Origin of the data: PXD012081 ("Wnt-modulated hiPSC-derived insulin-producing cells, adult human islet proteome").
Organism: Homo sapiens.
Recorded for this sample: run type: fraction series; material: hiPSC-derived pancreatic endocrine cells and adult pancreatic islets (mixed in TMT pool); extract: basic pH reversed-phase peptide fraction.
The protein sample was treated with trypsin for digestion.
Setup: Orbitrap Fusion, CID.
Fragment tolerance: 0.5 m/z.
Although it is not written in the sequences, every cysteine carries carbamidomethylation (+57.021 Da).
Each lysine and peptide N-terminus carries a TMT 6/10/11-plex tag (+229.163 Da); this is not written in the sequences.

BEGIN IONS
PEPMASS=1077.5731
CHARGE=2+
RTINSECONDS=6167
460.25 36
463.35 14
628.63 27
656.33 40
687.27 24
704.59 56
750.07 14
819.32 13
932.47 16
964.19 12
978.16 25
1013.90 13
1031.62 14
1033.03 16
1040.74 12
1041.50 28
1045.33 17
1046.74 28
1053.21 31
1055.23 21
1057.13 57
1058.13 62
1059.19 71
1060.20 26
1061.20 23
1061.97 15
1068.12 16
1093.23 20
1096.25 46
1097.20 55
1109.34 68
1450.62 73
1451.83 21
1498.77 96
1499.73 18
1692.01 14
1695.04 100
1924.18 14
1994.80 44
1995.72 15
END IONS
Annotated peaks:
1695.04 y13
1498.77 y11
1450.62 b11
704.59 y4
656.33 b4
460.25 b2
687.27 y4-17
1499.73 y11 13C
932.47 y6
463.35 y2
750.07 y11(2+)
1692.01 b13
819.32 y5
Candidate peptides:
#1 TEPVPD(-h2o)QDELDQLSK, probability 0.70
#2 TEPVPDQD(-h2o)ELDQLSK, probability 0.20
Localization is not certain.
Protein's organism: Homo sapiens